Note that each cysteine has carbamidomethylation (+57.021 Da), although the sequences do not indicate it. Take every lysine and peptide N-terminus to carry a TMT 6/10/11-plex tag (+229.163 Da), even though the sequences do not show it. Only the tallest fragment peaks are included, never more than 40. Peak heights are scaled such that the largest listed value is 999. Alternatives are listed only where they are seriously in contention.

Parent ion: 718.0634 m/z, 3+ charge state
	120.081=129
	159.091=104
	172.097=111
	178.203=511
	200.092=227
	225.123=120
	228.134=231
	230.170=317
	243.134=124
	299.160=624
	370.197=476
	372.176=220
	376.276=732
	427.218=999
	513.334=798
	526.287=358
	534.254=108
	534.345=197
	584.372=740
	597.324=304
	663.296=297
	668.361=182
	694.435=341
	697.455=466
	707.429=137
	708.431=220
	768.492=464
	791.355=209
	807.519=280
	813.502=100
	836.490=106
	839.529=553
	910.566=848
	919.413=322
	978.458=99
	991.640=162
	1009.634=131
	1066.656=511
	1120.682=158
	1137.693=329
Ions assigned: 694.435 is y6 | 807.519 is y7 | 991.640 is y9 | 1120.682 is y10 | 534.254 is b3 | 663.296 is b4 | 791.355 is b5 | 919.413 is b6 | 230.170 is intact tag
Best candidate: GCSEQQLEAILGIVHLR
ID confidence: strong, 90%
Runners-up: none
Mods: only the fixed ones; Formula: C90[13C]4H159N26[15N]O28S; Precursor mass error: +0.5 ppm; Matched intensity: 16%; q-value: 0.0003; From protein: ATP-binding cassette sub-family D member 1 (Abcd1, P48410); Species: Mus musculus; Precursor neutral mass: 2151.168 Da; Stretches of unproven order: G1-S3, A9-I10, G12-R17

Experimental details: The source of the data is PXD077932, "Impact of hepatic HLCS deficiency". The sample is from Mus musculus. Conditions of this sample: run type: fraction series; material: liver; genotype: Hlcs floxed; time: 24 h fasted; tmt mix: eGFP-injected control and iCre-injected Hlcs liver knockout; fraction: 9. The protease here was trypsin. These are HCD spectra acquired on Orbitrap Fusion Lumos.